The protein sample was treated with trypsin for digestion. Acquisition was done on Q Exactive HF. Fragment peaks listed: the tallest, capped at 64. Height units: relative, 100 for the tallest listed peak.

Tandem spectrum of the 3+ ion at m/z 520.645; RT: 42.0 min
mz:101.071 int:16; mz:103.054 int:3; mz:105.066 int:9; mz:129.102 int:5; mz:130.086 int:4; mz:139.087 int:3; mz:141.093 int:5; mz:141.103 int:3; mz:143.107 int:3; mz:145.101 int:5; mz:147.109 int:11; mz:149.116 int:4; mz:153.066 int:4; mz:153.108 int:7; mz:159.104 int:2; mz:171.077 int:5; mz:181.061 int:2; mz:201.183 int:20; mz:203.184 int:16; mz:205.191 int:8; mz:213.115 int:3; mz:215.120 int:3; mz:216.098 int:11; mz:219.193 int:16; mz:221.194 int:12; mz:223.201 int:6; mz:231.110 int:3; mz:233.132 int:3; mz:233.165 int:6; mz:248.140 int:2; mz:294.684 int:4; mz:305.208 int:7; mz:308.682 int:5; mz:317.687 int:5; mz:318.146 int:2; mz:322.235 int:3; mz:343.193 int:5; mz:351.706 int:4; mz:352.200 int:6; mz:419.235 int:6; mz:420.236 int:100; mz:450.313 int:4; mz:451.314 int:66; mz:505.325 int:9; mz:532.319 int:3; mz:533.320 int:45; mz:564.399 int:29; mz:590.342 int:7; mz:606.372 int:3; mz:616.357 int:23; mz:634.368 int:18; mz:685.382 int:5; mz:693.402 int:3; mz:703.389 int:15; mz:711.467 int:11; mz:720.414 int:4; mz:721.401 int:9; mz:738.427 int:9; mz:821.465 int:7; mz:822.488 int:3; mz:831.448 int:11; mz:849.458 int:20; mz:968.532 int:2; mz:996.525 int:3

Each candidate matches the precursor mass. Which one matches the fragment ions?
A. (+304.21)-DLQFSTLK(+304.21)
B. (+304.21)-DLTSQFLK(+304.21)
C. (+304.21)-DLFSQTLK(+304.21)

B, that is, (+304.21)-DLTSQFLK(+304.21).

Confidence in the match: 99%
Labelled peaks: 101.071: immonium Q; 216.098: int. SQ; 305.208: tag ion; 420.236: b1; 451.314: y1; 505.325: a2; 533.320: b2; 564.399: y2; 606.372: a3; 616.357: b3-18; 634.368: b3; 693.402: a4; 703.389: b4-18; 711.467: y3; 721.401: b4; 821.465: a5; 831.448: b5-18; 849.458: b5; 968.532: a6; 996.525: b6